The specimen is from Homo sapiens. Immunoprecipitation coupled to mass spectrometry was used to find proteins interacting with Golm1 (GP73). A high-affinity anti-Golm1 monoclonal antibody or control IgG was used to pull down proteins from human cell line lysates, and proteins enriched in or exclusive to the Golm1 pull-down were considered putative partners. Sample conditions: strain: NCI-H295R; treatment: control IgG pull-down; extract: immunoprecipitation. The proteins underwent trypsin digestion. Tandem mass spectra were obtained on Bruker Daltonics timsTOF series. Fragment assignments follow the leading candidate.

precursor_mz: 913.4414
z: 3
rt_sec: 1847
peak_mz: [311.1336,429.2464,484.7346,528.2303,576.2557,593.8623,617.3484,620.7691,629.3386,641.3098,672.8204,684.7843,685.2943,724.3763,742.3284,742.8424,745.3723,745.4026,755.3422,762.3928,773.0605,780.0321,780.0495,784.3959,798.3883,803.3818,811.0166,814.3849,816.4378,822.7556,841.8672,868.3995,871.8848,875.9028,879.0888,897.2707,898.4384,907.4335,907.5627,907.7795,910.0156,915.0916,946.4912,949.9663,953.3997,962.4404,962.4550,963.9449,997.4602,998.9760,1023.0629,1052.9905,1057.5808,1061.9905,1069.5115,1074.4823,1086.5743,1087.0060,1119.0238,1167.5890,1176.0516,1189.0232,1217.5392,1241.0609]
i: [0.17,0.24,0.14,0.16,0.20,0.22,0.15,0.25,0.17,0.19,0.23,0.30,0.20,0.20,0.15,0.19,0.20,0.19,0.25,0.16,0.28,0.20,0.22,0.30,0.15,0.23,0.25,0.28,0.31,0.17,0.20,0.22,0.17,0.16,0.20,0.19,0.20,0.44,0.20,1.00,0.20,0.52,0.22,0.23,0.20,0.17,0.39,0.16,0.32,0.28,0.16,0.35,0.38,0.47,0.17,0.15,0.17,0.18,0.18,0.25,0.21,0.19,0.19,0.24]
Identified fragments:
617.35  y5
620.77  b11^2
629.34  y11^2
684.78  b12^2
745.37  b7
745.40  y6
816.44  y7
907.43  parent-18^3
907.78  parent-17^3
997.46  b9
1052.99  b19-17^2
1057.58  y9
ID: KLDGETTDLQDQIAELQAQIDELK and an aluminium ion in place of three protons (+23.958 Da), position not fixed by the fragments
Estimated probability: 40%
Other contenders: another sequence or form, 60%
Observed mass: 2737.302 Da